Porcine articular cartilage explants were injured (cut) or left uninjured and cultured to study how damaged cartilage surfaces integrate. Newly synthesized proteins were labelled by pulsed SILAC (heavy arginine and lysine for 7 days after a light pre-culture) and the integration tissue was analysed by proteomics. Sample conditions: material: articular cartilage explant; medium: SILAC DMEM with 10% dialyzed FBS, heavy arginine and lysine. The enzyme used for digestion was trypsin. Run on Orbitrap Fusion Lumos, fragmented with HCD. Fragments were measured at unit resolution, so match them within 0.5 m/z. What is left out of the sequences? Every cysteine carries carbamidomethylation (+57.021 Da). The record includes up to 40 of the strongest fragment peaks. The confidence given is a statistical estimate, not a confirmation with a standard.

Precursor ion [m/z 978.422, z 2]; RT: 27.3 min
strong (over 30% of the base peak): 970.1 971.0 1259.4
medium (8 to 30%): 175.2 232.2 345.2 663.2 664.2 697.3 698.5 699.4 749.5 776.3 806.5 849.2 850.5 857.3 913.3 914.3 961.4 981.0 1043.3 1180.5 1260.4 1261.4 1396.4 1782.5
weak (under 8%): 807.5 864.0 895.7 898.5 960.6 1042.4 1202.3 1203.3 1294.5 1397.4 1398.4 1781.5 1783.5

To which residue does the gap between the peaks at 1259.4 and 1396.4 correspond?
A gap of 137.0 fits histidine (H), residue mass 137.1.

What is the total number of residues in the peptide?
16 residues in total.

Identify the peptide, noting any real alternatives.
CALNTHGCEHICVNDR 99%

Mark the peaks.
175.2 y1, 232.2 b2, 345.2 b3, 663.2 y5, 664.2 y5 iso1, 697.3 b6, 749.5 y12^2, 776.3 y6, 806.5 y13^2, 898.5 y15^2, 913.3 y7, 1042.4 y8, 1043.3 b9, 1180.5 b10, 1202.3 y9, 1259.4 y10, 1260.4 y10 iso1, 1396.4 y11, 1397.4 y11 iso1, 1781.5 b15

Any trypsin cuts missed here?
Missed sites: 0.